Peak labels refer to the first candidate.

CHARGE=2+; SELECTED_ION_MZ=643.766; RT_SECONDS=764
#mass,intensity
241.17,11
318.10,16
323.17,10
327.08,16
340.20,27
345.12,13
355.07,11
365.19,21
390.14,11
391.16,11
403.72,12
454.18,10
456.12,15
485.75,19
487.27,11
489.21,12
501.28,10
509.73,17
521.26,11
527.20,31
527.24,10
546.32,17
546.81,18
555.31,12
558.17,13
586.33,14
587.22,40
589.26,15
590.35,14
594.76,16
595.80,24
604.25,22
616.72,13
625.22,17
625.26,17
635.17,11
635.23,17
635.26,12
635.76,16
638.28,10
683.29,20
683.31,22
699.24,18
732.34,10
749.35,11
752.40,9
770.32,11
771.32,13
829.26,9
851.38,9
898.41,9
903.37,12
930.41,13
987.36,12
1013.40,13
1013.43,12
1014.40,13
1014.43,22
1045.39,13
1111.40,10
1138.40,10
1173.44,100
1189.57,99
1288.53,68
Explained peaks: 390.14 = y2 +Y(+79.97)K; 527.20 = y3 +H; 683.29 = y5 +GV; 770.32 = y6 +S; 1013.40 = y8 +DQ; 1173.44 = y9 +C(+57.02); 587.22 = y9^2; 604.25 = b5; 635.26 = precursor-NH3^2; 635.76 = precursor-NH3^2 13C; 1014.40 = y8 13C
Proposed sequence: IC(+57.02)DQSGVHY(+79.97)K
Conf.: secure
Alternative assignments: none
Modified residues: carbamidomethylation on C2 and phosphorylation on Y9; Monoisotopic mass: 1285.5162 Da; Matched intensity: 25%; Protein match: 5-taurinomethyluridine-[tRNA] synthase subunit MTO1, mitochondrial (MTO1, Q9Y2Z2); Protein positions: 103-112; Neutral mass: 1285.517 Da; Order not shown by the fragments: D3-Q4, G6-V7, Y9-K10

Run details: The sample comes from Homo sapiens. Proteolysis was carried out with trypsin.